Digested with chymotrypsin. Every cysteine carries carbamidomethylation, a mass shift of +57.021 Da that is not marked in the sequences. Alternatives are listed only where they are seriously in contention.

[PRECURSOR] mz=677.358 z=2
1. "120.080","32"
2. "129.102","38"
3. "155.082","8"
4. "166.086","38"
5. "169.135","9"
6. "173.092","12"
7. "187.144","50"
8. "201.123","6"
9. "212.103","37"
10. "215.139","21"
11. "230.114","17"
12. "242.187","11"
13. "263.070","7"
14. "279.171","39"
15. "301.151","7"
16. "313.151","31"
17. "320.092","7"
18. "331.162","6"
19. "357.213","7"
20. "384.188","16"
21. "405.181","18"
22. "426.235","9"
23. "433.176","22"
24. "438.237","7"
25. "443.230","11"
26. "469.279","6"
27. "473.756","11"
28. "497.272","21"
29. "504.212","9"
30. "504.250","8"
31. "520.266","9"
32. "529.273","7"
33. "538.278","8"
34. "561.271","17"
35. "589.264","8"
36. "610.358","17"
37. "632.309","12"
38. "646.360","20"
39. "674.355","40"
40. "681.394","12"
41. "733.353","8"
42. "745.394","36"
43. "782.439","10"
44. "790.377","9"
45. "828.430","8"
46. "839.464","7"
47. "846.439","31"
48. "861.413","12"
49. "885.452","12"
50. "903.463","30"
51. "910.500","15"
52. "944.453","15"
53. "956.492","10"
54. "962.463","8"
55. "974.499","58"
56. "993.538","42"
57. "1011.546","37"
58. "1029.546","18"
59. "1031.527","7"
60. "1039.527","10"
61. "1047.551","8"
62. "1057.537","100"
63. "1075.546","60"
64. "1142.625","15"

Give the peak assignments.
166.086 y1 +F, 279.171 y2 +I, 242.187 b2 +LK, 357.213 b3 +D, 504.250 b4 +M(+15.99), 561.271 b5 +G, 674.355 b6 +I, 745.394 b7 +A, 846.439 b8 +T, 903.463 b9 +G, 974.499 b10 +A, 1075.546 b11 +T, 538.278 b11++, 497.272 b5-CH4SO, 610.358 b6-CH4SO, 681.394 b7-CH4SO, 782.439 b8-CH4SO, 828.430 b8-H2O, 839.464 b9-CH4SO, 885.452 b9-H2O, 443.230 b9-H2O++, 910.500 b10-CH4SO, 956.492 b10-H2O, 1011.546 b11-CH4SO, 1057.537 b11-H2O, 529.273 b11-H2O++, 646.360 a6, 1047.551 a11, 155.082 internal AT-H2O, 173.092 internal AT, 187.144 internal TI-CO, 212.103 internal ATG-H2O, 215.139 internal TI, 230.114 internal ATG, 263.070 internal DM(+15.99), 301.151 internal ATGA, 320.092 internal DM(+15.99)G, 331.162 internal TGAT, 433.176 internal DM(+15.99)GI, 120.080 immonium F

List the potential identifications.
LKDM(+15.99)GIATGATIF (99%)

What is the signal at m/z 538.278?
It is b11++ at m/z 538.278: the first 11 residues (LKDMGIATGAT), charge 2+.

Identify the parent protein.
Chaperonin homolog Hsp-60, mitochondrial (hsp-60, P50140), residues 304 to 316; it is shared, with other genes numbering 1.